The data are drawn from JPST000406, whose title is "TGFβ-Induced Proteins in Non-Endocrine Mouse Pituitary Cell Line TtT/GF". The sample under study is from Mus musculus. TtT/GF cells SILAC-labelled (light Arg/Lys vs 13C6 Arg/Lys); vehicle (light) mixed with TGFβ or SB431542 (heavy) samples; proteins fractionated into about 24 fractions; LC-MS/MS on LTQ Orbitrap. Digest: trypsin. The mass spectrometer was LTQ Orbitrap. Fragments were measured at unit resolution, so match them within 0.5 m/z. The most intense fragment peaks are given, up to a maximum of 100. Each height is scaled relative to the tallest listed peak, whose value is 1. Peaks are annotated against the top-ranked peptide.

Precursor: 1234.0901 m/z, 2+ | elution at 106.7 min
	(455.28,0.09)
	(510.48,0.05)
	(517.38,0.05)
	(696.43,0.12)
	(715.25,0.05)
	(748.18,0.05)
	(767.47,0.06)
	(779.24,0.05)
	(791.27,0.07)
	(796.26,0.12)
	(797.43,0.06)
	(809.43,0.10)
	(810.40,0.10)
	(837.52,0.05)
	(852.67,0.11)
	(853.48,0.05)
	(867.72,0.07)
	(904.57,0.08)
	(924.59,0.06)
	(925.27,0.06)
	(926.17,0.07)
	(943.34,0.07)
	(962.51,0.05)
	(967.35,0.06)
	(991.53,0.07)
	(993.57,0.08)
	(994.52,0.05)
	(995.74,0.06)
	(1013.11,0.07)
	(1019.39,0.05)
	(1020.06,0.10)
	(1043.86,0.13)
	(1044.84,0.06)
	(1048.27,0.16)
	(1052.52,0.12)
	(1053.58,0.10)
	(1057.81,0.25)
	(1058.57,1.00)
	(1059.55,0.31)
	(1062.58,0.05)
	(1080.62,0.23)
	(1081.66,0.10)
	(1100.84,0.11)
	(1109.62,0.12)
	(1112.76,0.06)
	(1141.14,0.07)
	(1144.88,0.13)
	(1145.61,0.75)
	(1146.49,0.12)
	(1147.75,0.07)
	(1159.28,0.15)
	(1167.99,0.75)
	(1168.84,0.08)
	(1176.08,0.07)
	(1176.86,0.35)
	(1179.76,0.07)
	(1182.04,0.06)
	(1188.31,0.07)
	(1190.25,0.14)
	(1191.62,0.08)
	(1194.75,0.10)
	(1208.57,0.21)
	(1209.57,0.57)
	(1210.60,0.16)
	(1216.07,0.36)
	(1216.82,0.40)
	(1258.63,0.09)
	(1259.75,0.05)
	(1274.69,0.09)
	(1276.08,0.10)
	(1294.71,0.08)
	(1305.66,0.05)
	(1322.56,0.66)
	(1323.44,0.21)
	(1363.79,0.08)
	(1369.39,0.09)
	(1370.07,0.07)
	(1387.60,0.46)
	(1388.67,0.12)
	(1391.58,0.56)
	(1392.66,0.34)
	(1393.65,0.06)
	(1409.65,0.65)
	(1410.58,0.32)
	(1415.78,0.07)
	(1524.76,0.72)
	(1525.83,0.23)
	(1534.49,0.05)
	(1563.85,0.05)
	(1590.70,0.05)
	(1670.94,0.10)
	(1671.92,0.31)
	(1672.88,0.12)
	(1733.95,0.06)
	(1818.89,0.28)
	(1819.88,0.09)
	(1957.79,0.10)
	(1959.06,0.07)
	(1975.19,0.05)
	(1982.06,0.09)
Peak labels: 510.48 -> y4; 904.57 -> y7 +SC[Carbamidomethyl]F; 1058.57 -> y9 +PG; 1145.61 -> y10 +S; 1258.63 -> y11 +L; 1387.60 -> y12 +E; 1524.76 -> y13 +H; 1671.92 -> y14 +F; 1818.89 -> y15 +F; 1982.06 -> y16 +Y; 991.53 -> y16++; 1048.27 -> y17++ +L; 1112.76 -> y18++ +E; 1176.86 -> y19++ +Q; 796.26 -> b6; 943.34 -> b7 +F; 1080.62 -> b8 +H; 1209.57 -> b9 +E; 1322.56 -> b10 +L; 1409.65 -> b11 +S; 1563.85 -> b13 +PG; 1957.79 -> b16 +SC[Carbamidomethyl]F; 1109.62 -> b18++ +FL; 779.24 -> b6-NH3; 1062.58 -> b8-H2O; 1191.62 -> b9-H2O; 1305.66 -> b10-NH3; 1391.58 -> b11-H2O; 1052.52 -> a8; 1294.71 -> a10; 797.43 -> b6 13C; 1059.55 -> y9 13C; 1081.66 -> b8 13C; 1146.49 -> y10 13C; 1210.60 -> b9 13C; 1259.75 -> y11 13C; 1323.44 -> b10 13C; 1388.67 -> y12 13C; 1392.66 -> b11-H2O 13C; 1410.58 -> b11 13C; 1525.83 -> y13 13C; 1672.88 -> y14 13C; 1819.88 -> y15 13C
Putative peptide: DQELYFFHELSPGSC[Carbamidomethyl]FFLPK[Label:13C(6)]
Est. probability: 99%
Also possible: nothing close
Formula: C111[13C]6H161N25O32S
Precursor mass error: -0.2 ppm
Cleavages seen: 14 of 19
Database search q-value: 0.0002
Protein: Threonine--tRNA ligase 1, cytoplasmic (Tars1, Q9D0R2)
Measured neutral mass: 2466.166 Da
Order not fixed by the main ion series: P12-G13, S14-F16, F17-L18, P19-K20